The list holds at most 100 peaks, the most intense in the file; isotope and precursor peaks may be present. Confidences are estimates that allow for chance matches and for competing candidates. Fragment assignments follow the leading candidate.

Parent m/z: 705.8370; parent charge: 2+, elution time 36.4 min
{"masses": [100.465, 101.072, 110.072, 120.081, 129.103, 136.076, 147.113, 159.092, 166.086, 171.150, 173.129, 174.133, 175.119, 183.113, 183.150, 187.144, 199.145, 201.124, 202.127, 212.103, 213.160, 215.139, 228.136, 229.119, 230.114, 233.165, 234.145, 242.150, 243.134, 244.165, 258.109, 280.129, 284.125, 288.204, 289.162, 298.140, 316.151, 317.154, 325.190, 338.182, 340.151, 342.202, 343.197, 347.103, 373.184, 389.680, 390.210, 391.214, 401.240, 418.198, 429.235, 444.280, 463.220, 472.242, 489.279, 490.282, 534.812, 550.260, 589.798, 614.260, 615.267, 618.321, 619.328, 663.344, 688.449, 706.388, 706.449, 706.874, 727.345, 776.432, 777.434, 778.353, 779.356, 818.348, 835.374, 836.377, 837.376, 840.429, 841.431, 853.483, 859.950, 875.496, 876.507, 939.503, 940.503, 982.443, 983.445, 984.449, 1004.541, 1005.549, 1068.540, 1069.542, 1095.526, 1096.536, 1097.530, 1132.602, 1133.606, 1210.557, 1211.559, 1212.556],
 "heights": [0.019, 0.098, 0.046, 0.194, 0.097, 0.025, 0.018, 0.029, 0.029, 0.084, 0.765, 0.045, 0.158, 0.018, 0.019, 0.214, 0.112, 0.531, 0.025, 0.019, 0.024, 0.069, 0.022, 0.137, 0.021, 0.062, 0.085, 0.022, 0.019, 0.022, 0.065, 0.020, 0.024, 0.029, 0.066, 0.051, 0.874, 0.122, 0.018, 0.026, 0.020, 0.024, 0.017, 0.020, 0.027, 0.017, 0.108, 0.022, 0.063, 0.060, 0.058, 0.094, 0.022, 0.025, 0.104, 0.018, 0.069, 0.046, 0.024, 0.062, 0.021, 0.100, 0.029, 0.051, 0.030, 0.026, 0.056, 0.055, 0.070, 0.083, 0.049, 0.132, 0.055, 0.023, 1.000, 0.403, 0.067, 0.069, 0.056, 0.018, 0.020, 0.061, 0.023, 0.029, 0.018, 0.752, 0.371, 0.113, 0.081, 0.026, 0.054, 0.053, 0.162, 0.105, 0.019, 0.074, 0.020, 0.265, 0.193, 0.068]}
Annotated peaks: y1 +R = 175.119, y2 +N = 289.162, y3 +T = 390.210, y4 +V = 489.279, y5 +E = 618.321, y6 +C(+57.02) = 778.353, y6²⁺ = 389.680, y7 +G = 835.374, y8 +F = 982.443, y9 +L = 1095.526, y10 +D = 1210.557, b2 +SL = 201.124, b3 +D = 316.151, b4 +L = 429.235, y3-NH3 = 373.184, y7-NH3 = 818.348, b2-H2O = 183.113, b3-H2O = 298.140, a2 = 173.129, a4 = 401.240, LD internal = 229.119, LDL internal = 342.202, GC(+57.02)E internal = 347.103, immonium F = 120.081, a2 iso1 = 174.133, b2 iso1 = 202.127, b3 iso1 = 317.154, y3 iso1 = 391.214, y4 iso1 = 490.282, y5 iso1 = 619.328, y6 iso1 = 779.356, y7 iso1 = 836.377, y7 iso2 = 837.376, y8 iso1 = 983.445, y8 iso2 = 984.449, y9 iso1 = 1096.536, y9 iso2 = 1097.530, y10 iso1 = 1211.559, y10 iso2 = 1212.556
Interpretation: SLDLFGC(+57.02)EVTNR [0.99]
Elemental formula: C59H95N17O21S; Precursor error: -1.0 ppm; Matched intensity: 72%; Backbone bonds with an ion: 10 of 11; Source protein: Acidic leucine-rich nuclear phosphoprotein 32 family member B (Anp32b, Q9EST5); Position in protein: 117-128; Organism: Mus musculus; Precursor neutral mass: 1409.659 Da; Residues whose order the peaks leave open: S1-L2

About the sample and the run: Taxon: Mus musculus. Sample conditions: strain: NIH3T3; material: cell lysate; extract: biotinylated 20(S)-hydroxycholesterol probe pulldown. The peptides result from digestion with trypsin. The data were collected using HCD fragmentation.